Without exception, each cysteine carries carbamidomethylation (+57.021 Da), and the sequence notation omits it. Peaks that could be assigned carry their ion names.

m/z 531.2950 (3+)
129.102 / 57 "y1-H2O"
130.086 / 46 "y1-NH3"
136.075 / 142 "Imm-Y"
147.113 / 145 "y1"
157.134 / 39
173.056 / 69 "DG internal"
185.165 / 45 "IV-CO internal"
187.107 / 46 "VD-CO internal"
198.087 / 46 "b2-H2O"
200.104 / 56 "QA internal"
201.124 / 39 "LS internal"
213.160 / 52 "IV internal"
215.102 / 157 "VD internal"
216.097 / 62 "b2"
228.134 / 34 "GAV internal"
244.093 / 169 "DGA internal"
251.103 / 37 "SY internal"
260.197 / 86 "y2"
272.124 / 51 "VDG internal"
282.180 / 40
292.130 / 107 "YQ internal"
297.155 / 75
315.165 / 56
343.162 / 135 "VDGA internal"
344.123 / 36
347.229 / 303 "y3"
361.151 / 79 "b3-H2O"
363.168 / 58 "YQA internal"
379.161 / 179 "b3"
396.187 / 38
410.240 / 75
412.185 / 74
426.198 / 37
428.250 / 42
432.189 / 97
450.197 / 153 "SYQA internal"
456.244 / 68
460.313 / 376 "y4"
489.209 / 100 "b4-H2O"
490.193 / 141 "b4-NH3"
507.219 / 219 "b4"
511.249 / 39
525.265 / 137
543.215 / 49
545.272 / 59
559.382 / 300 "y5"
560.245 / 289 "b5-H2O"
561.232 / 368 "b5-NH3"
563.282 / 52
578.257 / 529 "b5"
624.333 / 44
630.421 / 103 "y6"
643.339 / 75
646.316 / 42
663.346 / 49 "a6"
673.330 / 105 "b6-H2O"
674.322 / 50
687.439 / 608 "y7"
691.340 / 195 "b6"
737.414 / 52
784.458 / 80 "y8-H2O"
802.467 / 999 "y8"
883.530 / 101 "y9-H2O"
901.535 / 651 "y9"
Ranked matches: {"QSYQAIVDGAVLSIK": 0.99}
Modifications: none
Precursor error: +0.9 ppm
Intensity explained: 86%
Protein's organism: Sordaria macrospora
Measured neutral mass: 1590.863 Da
Order taken from the database: Q1-S2

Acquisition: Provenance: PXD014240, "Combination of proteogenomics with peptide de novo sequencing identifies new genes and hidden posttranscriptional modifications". The analysed material came from Sordaria macrospora. Recorded for this sample: strain: R19027 (wild type); genotype: wild type; genome: PRJNA391581; material: mycelium; time: 7 days; medium: BMM liquid medium; method: trypsin digestion, pH 8. Protease for the digest: trypsin.